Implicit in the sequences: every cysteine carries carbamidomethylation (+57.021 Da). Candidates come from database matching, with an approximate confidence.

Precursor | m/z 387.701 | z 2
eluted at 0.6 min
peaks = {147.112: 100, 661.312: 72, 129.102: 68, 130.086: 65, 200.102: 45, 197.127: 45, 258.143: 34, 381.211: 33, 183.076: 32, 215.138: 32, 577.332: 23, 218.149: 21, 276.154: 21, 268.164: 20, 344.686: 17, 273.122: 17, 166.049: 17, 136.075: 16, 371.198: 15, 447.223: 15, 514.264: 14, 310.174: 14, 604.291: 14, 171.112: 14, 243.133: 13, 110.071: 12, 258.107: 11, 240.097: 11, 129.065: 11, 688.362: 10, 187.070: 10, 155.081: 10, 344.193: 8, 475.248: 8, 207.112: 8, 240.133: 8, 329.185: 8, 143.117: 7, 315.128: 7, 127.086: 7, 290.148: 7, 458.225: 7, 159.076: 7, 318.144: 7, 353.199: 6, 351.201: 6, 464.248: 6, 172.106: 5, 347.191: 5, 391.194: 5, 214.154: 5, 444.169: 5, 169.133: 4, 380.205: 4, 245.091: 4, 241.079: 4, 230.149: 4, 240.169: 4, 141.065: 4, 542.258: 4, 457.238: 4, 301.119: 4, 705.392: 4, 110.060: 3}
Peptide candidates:
1. LGEQEAK [99%]
Chemical formula: C32H55N9O13 | Monoisotopic mass: 773.3919 Da | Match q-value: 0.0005 | Protein match: Importin subunit alpha-5 (KPNA1, P52294) | Organism: Homo sapiens | Precursor neutral mass: 773.387 Da | Stretches of unproven order: none
What each peak is: y1 = 147.112, y2 = 218.149, y3 = 347.191, y4 = 475.248, y5 = 604.291, y6 = 661.312, b2 = 171.112, y1-H2O = 129.102, y1-NH3 = 130.086, y4-H2O = 457.238, y4-NH3 = 458.225, a2 = 143.117, internal GEQ = 315.128, internal GEQE = 444.169

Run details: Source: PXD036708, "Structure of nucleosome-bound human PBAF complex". Species: Homo sapiens. Conditions of this sample: strain: Expi293F; material: purified recombinant PBAF complex bound to acetylated nucleosome; treatment: DSS cross-linking with ADP-BeF3. The peptides come from proteins digested with trypsin. MS2 spectra: HCD, acquired on Q Exactive.